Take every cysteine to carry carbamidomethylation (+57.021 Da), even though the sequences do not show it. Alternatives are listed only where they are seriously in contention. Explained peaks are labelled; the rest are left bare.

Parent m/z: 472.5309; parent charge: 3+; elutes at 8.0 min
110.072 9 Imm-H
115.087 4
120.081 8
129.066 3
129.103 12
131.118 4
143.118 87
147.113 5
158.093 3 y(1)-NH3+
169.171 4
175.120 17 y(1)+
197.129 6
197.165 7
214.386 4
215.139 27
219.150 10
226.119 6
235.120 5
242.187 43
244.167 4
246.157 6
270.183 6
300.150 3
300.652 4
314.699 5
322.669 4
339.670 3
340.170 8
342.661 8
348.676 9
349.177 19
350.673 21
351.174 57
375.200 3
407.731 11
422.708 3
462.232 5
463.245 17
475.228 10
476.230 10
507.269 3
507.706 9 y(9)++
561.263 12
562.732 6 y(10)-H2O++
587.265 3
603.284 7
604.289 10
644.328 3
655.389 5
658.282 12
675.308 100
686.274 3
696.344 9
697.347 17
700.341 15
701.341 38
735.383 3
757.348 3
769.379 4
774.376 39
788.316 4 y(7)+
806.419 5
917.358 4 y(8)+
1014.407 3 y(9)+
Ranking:
#1 LCQPEDCSGHGR (fairly high, 90%)
Modifications: only the fixed ones
Monoisotopic mass: 1414.5718 Da
Precursor mass error: -0.6 ppm
Cleavages seen: 4 of 11
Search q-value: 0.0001
Source protein: N-acetylglucosamine-1-phosphodiester alpha-N-acetylglucosaminidase (nagpa, F1QSF9)
Residues: 356-367
Order not shown by the fragments: L1-Q3, D6-G11

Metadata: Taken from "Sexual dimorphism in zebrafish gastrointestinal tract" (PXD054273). This sample is of Danio rerio origin. Sample details: material: gastrointestinal tract. Enzyme: trypsin. Tandem mass spectra were obtained on Q Exactive HF by means of HCD fragmentation.